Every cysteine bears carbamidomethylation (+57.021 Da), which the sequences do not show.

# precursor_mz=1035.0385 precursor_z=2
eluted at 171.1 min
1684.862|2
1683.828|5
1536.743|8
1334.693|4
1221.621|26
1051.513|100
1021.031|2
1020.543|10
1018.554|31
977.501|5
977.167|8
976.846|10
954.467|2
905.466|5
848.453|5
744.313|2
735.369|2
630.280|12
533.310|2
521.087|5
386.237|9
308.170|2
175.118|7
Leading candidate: SGKLFSDIGLPPINPQDDR (confidence 0.99)
PTMs: none; Precursor mass error: +1.7 ppm; Explained intensity: 83%; Protein match: Ferredoxin--NADP reductase (fpr-I, Q88MD5); Precursor neutral mass: 2068.062 Da
Peaks accounted for: 175.118 [y1 +R], 630.280 [y5], 744.313 [y6 +N], 954.467 [y8 +PI], 1051.513 [y9 +P], 1221.621 [y11 +GL], 1334.693 [y12 +I], 1536.743 [y14 +SD], 1683.828 [y15 +F], 386.237 [b4], 533.310 [b5 +F], 735.369 [b7 +SD], 848.453 [b8 +I], 905.466 [b9 +G], 1018.554 [b10 +L]

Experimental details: Species sampled: Pseudomonas putida KT2440. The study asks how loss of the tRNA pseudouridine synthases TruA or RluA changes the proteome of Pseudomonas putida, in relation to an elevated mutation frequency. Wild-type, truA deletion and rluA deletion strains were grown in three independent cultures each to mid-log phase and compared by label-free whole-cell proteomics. Conditions of this sample: strain: PaW85 (KT2440 isogenic); material: whole cells; genotype: rluA deletion; medium: M9 glucose + casamino acids; time: mid-log phase. The protease here was trypsin. Tandem mass spectra were obtained on LTQ Orbitrap XL.